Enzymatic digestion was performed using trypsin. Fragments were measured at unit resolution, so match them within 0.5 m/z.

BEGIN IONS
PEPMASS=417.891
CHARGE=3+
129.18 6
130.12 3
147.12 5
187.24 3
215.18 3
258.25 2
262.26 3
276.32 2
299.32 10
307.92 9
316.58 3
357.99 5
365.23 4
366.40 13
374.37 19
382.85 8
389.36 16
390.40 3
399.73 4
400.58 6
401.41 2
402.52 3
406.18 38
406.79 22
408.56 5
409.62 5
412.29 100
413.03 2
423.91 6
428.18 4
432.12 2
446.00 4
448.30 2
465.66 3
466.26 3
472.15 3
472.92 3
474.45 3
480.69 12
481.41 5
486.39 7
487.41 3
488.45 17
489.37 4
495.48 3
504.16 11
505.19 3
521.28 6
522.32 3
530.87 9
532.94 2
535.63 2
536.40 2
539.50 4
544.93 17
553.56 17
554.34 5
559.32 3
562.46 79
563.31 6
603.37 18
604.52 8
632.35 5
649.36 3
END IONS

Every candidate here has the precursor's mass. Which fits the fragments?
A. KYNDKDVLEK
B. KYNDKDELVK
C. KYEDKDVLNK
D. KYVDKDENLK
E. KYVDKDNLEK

Option A. Count the b and y ions that match: 15 for A, 13 for B, 9 for C, 7 for D and 8 for E.

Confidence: 0.99
Matched peaks: y1 = 147.12 | y2 = 276.32 | y6(2+) = 366.40 | y3 = 389.36 | y3 iso1 = 390.40 | b3 = 406.18 | precursor-H2O(3+) = 412.29 | y8(2+) = 480.69 | y4 = 488.45 | y4 iso1 = 489.37 | b4-NH3 = 504.16 | b4-NH3 iso1 = 505.19 | b4 = 521.28 | b9(2+) or y9-H2O(2+) = 553.56 | y9(2+) = 562.46 | y5 = 603.37 | y5 iso1 = 604.52 | b5 = 649.36